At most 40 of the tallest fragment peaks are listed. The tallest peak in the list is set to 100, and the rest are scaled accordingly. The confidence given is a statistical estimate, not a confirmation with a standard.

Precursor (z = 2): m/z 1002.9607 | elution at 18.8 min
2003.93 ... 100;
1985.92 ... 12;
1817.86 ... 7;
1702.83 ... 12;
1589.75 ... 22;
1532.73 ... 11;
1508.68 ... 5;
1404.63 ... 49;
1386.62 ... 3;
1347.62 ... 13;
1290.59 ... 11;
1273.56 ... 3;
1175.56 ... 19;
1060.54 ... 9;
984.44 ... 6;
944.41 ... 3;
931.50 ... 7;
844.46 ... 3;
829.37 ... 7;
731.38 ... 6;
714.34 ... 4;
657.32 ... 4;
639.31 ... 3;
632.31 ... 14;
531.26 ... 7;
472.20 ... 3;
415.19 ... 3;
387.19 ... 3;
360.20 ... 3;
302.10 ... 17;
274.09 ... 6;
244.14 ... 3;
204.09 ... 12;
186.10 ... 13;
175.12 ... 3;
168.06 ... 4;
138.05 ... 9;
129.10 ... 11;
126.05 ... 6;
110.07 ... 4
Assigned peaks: 2003.93 [precursor]; 1404.63 [y15]; 1589.75 [y17]; 1175.56 [y12]; 302.10 [b3]; 632.31 [y7]; 1347.62 [y14]; 1702.83 [y18]; 1532.73 [y16]; 1290.59 [y13]; 1060.54 [y11]; 829.37 [b9]; 531.26 [y6]; 1817.86 [y19]; 931.50 [y10]; 731.38 [y8]; 657.32 [b7]; 714.34 [b8]; 1386.62 [y15-H2O]; 472.20 [b5]; 844.46 [y9]; 1273.56 [b13]; 360.20 [y4]; 415.19 [b4]; 175.12 [y1]; 387.19 [a4]; 639.31 [b7-H2O]
Match: ADDLGKGGN[+0.9840]DESLVTGNAGGR at M+1 [90%]
Molecular formula: C79H130N26O35
Calculated monoisotopic mass: 2002.9192 Da
Share of listed intensity explained: 79%
Backbone bonds with an ion: 16 of 20
Stretches of unproven order: A1-D2, G16-N17, A18-G20

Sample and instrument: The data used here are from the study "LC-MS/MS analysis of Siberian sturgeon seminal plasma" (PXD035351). The sample was prepared from Acipenser baerii. Recorded for this sample: material: seminal plasma; treatment: LH-RH injection. Enzyme used for proteolysis: trypsin. Spectra were acquired on Orbitrap Exploris 480.